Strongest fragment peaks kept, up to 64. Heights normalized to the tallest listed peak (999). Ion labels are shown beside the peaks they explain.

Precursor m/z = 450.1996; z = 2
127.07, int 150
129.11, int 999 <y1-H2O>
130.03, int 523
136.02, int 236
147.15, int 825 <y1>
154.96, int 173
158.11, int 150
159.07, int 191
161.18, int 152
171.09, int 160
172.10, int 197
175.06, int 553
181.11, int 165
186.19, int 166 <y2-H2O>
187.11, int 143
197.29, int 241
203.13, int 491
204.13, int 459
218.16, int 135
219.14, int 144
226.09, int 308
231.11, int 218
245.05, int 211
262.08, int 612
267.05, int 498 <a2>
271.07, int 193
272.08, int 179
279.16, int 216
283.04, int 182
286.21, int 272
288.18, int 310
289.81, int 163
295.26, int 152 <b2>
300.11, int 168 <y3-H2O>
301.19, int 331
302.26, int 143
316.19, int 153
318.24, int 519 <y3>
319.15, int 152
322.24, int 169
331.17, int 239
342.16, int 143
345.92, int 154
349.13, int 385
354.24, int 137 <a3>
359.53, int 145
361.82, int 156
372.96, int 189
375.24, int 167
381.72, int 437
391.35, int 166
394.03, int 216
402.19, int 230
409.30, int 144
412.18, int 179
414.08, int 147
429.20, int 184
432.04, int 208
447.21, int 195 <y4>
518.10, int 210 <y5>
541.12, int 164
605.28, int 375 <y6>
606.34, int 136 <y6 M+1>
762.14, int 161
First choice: M(ox)FSAENGK
Match probability: 99%
PTMs: oxidation on M1
Precursor mass error: -0.9 ppm
Explained intensity: 27%
From protein: Transaldolase (Taldo1, Q9EQS0)
Species: Rattus norvegicus
Order not shown by the fragments: M1-F2, N6-G7

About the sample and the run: Sample source (organism): Rattus norvegicus. Recorded for this sample: strain: Sprague Dawley; material: ventral tegmental area tissue; extract: RIPA lysate, SDS-PAGE in-gel trypsin digest. The instrument in this experiment was Orbitrap Fusion Lumos. Fragment tolerance: 0.5 m/z.